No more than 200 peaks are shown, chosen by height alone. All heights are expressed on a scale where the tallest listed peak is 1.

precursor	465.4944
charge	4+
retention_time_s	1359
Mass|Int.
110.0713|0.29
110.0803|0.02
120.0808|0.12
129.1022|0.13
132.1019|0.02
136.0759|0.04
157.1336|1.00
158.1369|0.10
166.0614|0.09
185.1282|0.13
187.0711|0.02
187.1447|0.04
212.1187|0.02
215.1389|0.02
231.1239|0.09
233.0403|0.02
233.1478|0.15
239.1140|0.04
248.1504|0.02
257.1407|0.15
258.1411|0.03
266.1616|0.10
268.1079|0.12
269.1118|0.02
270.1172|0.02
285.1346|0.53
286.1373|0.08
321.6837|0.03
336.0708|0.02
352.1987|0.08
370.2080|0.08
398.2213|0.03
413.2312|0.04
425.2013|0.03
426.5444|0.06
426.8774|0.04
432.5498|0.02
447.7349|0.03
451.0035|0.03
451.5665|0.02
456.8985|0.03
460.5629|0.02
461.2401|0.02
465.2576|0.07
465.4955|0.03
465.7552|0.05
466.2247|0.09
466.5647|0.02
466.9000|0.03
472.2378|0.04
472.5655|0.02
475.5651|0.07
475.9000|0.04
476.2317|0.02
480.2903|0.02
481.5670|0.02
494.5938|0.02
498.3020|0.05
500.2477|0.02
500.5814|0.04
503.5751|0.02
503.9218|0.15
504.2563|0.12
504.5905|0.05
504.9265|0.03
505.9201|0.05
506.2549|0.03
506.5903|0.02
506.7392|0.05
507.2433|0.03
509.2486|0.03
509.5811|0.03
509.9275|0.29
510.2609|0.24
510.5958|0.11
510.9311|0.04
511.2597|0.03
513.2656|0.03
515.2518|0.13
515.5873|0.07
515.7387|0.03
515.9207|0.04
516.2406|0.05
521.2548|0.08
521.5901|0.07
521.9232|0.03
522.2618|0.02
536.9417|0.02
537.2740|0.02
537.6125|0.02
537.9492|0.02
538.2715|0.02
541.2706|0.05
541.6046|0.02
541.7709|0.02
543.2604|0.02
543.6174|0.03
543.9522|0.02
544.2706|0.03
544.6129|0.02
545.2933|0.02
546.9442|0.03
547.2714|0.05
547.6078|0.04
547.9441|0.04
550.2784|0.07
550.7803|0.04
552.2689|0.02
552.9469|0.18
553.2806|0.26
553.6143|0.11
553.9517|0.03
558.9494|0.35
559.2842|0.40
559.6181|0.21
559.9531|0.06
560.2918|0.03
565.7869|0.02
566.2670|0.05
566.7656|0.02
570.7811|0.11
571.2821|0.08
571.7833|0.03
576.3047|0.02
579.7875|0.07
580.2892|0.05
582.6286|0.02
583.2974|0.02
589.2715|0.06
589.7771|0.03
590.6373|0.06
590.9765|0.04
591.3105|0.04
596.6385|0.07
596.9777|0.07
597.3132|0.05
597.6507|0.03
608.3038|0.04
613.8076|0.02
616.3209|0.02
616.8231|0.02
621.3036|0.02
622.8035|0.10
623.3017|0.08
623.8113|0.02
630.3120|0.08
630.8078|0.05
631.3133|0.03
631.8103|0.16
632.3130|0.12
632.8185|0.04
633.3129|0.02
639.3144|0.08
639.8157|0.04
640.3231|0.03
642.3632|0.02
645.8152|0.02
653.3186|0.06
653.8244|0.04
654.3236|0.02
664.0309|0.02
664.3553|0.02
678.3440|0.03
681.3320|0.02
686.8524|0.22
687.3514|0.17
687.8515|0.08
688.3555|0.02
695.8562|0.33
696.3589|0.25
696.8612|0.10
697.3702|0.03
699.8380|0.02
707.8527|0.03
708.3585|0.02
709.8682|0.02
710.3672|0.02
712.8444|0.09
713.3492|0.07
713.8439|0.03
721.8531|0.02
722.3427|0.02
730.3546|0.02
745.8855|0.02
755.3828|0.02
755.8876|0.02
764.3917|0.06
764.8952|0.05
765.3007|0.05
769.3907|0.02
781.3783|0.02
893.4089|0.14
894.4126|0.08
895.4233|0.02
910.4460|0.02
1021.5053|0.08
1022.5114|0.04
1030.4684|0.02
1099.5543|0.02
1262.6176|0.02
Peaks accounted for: 157.1336 (a2+), 285.1346 (internal FH), 559.2842 (y14+++ iso1), 558.9494 (y14+++), 695.8562 (y12++), 110.0713 (imm. H), 509.9275 (y13+++), 696.3589 (y12++ iso1), 510.2609 (y13+++ iso1), 686.8524 (y12-H2O++), 559.6181 (y14+++ iso2), 687.3514 (y12-H2O++ iso1), 631.8103 (y11++), 233.1478 (y2+), 257.1407 (internal FH-CO), 185.1282 (b2+), 120.0808 (imm. F), 632.3130 (y11++ iso1), 510.5958 (y13+++ iso2), 622.8035 (y11-H2O++), 266.1616 (internal HK), 696.8612 (y12++ iso2), 158.1369 (a2+ iso1), 623.3017 (y11-H2O++ iso1), 286.1373 (internal FH iso1), 370.2080 (y3+), 352.1987 (y3-H2O+), 687.8515 (y12-H2O++ iso2), 550.2784 (y10++), 596.6385 (y15+++), 596.9777 (y15+++ iso1), 559.9531 (y14+++ iso3), 764.3917 (y13++), 653.3186 (y6-NH3+), 597.3132 (y15+++ iso2), 764.8952 (y13++ iso1), 541.2706 (y10-H2O++), 498.3020 (y4+), 239.1140 (internal HT), 413.2312 (internal FHK), 136.0759 (imm. Y), 510.9311 (y13+++ iso3), 550.7803 (y10++ iso1), 632.8185 (y11++ iso2), 447.7349 (y15++++), 398.2213 (internal IFH), 258.1411 (internal FH-CO iso1), 597.6507 (y15+++ iso3), 465.4955 (parent++++), 654.3236 (y6-NH3+ iso1), 755.3828 (y13-H2O++), 187.0711 (internal EG), 132.1019 (y1+), 215.1389 (y2-H2O+), 688.3555 (y12-H2O++ iso3), 755.8876 (y13-H2O++ iso1), 461.2401 (parent-NH3++++), 480.2903 (y4-H2O+), 1262.6176 (y11+), 781.3783 (y7-H2O+), 1099.5543 (y10+), 541.7709 (y10-H2O++ iso1), 681.3320 (b12++)
Match: AIFHKYSGREGDKHTL, probability 99%
Modified residues: none; Chemical formula: C83H127N25O24; Monoisotopic mass: 1857.9486 Da; Precursor error: -0.0 ppm; Cleavages seen: 10 of 15; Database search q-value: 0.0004; Species: Homo sapiens; Neutral mass: 1857.948 Da; Stretches of unproven order: S7-D12

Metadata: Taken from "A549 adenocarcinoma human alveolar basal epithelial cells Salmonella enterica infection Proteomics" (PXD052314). Species in the dataset: Escherichia coli and Homo sapiens. No protease was added before measurement. Fragmentation was carried out by HCD, with Orbitrap Exploris 480 as the instrument.